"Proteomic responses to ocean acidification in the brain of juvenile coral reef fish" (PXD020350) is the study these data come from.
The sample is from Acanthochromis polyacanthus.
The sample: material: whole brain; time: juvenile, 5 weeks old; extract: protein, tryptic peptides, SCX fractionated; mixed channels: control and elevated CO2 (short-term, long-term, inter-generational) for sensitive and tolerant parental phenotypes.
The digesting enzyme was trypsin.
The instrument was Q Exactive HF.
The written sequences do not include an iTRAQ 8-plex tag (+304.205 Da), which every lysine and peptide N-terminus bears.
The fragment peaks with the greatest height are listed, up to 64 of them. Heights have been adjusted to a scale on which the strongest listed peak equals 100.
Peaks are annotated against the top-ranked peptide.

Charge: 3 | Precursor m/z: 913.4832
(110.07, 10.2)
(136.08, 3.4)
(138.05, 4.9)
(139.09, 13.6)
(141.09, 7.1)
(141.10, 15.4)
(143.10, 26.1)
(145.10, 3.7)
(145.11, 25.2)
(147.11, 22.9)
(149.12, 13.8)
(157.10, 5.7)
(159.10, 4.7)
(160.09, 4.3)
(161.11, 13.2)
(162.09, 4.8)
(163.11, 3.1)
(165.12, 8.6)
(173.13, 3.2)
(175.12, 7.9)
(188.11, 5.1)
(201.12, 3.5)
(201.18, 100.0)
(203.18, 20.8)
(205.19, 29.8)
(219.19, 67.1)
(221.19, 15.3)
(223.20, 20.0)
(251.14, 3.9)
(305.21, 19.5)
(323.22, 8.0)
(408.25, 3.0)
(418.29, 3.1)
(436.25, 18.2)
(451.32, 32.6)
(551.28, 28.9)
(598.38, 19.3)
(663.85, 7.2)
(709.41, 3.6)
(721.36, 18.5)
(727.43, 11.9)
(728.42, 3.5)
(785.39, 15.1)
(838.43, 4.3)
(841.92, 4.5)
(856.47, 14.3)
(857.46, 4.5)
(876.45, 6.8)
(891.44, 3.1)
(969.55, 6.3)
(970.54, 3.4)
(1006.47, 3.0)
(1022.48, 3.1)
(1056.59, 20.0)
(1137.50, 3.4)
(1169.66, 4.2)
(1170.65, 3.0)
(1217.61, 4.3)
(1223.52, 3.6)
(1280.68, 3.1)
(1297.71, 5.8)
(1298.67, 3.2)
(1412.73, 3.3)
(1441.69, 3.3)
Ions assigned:
- y1 +K, 451.32
- y2 +F, 598.38
- y3 +E, 727.43
- y4 +E, 856.47
- y5 +L, 969.55
- y6 +S, 1056.59
- y7 +I, 1169.66
- y8 +Q, 1297.71
- b1 +M, 436.25
- b2 +D, 551.28
- b6++, 663.85
- b7++ +D, 721.36
- b8++ +Q, 785.39
- b9++ +I, 841.92
- y3-H2O, 709.41
- b10-H2O++, 876.45
- a1, 408.25
- intact tag, 305.21
Match: MDKNNDDQISLEEFK - confident, 99%
Mods: only the fixed ones
Chemical formula: C97[13C]21H192N29[15N]3O39S
Precursor mass error: -3.0 ppm
Share of listed intensity explained: 31%
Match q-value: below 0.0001
Residues the ladder does not order: K3-D6